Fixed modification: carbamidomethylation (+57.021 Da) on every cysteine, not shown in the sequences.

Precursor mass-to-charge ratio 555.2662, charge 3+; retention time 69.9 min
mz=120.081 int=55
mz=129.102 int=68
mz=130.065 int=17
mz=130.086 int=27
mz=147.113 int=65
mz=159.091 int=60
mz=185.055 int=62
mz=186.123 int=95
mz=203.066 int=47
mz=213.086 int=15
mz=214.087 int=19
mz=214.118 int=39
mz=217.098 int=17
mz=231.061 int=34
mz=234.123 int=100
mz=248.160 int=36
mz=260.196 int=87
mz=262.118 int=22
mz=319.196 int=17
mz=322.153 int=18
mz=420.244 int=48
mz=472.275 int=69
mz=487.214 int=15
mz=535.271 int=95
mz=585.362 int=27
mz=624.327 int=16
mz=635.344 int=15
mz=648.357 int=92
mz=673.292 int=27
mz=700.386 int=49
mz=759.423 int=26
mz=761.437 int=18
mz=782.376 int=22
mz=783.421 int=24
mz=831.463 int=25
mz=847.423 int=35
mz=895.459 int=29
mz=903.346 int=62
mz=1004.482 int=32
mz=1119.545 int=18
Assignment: DDWKDQDLLDTATK
Estimated confidence: 99%
Monoisotopic mass: 1662.7737 Da
Precursor mass error: +1.8 ppm
Explained intensity: 45%
Neutral mass: 1662.777 Da
Residues the ladder does not order: D5-D7
Interpreted peaks:
mz=120.081 int=55 = unassigned
mz=129.102 int=68 = y1-H2O
mz=130.065 int=17 = unassigned
mz=130.086 int=27 = y1-NH3
mz=147.113 int=65 = y1
mz=159.091 int=60 = imm W
mz=185.055 int=62 = unassigned
mz=186.123 int=95 = unassigned
mz=203.066 int=47 = a2
mz=213.086 int=15 = unassigned
mz=214.087 int=19 = unassigned
mz=214.118 int=39 = unassigned
mz=217.098 int=17 = unassigned
mz=231.061 int=34 = b2
mz=234.123 int=100 = unassigned
mz=248.160 int=36 = y2
mz=260.196 int=87 = unassigned
mz=262.118 int=22 = unassigned
mz=319.196 int=17 = y3
mz=322.153 int=18 = unassigned
mz=420.244 int=48 = y4
mz=472.275 int=69 = unassigned
mz=487.214 int=15 = int. KDQD
mz=535.271 int=95 = y5
mz=585.362 int=27 = unassigned
mz=624.327 int=16 = y11++
mz=635.344 int=15 = unassigned
mz=648.357 int=92 = y6
mz=673.292 int=27 = b11++
mz=700.386 int=49 = unassigned
mz=759.423 int=26 = unassigned
mz=761.437 int=18 = y7
mz=782.376 int=22 = unassigned
mz=783.421 int=24 = unassigned
mz=831.463 int=25 = unassigned
mz=847.423 int=35 = unassigned
mz=895.459 int=29 = unassigned
mz=903.346 int=62 = b7
mz=1004.482 int=32 = unassigned
mz=1119.545 int=18 = y10

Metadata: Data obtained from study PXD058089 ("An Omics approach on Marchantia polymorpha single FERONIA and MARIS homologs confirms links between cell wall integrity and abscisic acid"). The sample comes from Marchantia polymorpha. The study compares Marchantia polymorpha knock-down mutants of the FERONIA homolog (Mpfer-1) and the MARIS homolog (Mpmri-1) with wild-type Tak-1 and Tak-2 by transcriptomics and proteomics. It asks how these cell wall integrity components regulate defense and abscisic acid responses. The sample: run type: fraction series; material: thallus with rhizoids; pooled conditions: Tak-1, Tak-2, Mpfer-1, Mpmri-1; extract: strong cation exchange fractionation; fraction: SCX fraction 5. Enzyme used for proteolysis: trypsin. Mass spectrometer: Q Exactive Plus. Fragmentation method: HCD.